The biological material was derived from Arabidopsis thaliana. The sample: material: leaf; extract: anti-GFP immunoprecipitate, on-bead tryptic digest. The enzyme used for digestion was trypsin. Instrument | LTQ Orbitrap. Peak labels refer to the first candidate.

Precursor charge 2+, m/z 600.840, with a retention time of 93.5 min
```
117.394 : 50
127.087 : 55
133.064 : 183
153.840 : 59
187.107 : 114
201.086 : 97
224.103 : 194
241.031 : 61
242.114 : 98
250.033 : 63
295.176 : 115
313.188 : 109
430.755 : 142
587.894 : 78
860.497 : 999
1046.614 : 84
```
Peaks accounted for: 860.50 [y7]; 224.10 [b3-H2O]; 430.76 [y7 2+]; 187.11 [internal SV]; 313.19 [internal LAQ]; 242.11 [b3]; 1046.61 [y9]; 127.09 [a2]
ID: GPSVPLAQYLR
Posterior probability: 0.90
Chemical formula: C55H89N15O15
Calculated monoisotopic mass: 1199.6663 Da